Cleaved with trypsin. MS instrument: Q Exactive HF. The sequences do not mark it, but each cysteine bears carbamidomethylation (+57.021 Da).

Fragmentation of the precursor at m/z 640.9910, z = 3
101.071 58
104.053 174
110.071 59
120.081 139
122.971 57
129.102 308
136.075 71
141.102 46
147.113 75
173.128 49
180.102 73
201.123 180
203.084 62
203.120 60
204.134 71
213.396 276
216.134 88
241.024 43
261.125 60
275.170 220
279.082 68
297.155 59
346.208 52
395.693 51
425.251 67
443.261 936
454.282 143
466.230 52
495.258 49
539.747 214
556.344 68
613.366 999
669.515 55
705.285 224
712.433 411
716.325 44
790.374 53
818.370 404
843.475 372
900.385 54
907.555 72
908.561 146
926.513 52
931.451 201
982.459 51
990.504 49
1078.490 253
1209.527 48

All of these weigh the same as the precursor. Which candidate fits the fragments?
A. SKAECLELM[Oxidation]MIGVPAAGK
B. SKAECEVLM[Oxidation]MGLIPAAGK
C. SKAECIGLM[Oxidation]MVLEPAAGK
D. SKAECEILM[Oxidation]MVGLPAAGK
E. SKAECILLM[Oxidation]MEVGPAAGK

Answer: D
The b and y ions that match come to 15 for A, 8 for B, 6 for C, 18 for D and 6 for E.

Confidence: almost certain, 99%
Ion assignments:
mz,ion
613.37,y7
443.26,y5
712.43,y8
818.37,b7
843.48,y9
129.10,y1-18
1078.49,b9
705.29,b6
275.17,y3
539.75,b9^2
931.45,b8
104.05,M immonium
216.13,b2
147.11,y1
204.13,y2
556.34,y6
279.08,int. M[Oxidation]M
261.13,int. LM[Oxidation]
297.16,int. PAAG
790.37,a7
346.21,y4
466.23,b8^2
926.51,y10-64
990.50,y10
1209.53,b10